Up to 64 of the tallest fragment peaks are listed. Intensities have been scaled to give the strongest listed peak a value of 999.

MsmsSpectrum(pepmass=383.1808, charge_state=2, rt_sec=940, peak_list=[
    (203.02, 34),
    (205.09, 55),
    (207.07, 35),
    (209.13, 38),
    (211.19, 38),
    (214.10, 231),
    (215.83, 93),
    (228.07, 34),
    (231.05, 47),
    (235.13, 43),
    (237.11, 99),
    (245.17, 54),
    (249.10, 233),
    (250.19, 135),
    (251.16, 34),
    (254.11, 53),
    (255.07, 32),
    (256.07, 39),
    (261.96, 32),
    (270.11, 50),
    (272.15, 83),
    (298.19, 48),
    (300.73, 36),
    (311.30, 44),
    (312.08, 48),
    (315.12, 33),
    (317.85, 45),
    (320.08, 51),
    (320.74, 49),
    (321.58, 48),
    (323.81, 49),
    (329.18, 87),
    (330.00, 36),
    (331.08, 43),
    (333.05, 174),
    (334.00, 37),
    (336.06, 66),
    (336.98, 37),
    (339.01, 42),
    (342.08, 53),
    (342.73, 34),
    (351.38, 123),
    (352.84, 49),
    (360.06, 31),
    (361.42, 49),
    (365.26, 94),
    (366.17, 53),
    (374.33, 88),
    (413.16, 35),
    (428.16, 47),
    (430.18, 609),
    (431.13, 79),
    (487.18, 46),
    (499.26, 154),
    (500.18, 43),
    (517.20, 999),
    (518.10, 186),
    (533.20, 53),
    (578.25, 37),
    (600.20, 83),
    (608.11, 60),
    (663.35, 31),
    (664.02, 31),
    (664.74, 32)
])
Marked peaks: 333.05 = y3 +ASR, 430.18 = y4 +P, 215.83 = y4^2, 517.20 = y5 +S, 249.10 = b2 +TM(+15.99), 336.06 = b3 +S, 315.12 = y3-18, 413.16 = y4-17, 499.26 = y5-18, 231.05 = b2-18, 374.33 = p-18^2, 431.13 = y4 13C, 518.10 = y5 13C
Ranked matches:
1. TM(+15.99)SPASR, high
Mods: oxidation on M2; Chemical formula: C29H52N10O12S; Theoretical neutral mass: 764.3487 Da; Backbone bonds with an ion: 3 of 6; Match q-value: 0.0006; From protein: Putative aldehyde dehydrogenase DhaS (dhaS, O34660); Organism: Bacillus subtilis; Observed mass: 764.347 Da

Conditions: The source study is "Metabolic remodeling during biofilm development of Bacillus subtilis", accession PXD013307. The sample was sourced from Bacillus subtilis subsp. subtilis NCIB 3610 = ATCC 6051 = DSM 10. Sample details: strain: NCIB 3610; material: pellicle biofilm cells; time: 32 h. The digesting enzyme was trypsin. MS2 fragmentation method: HCD. Fragments were measured at unit resolution, so match them within 0.5 m/z.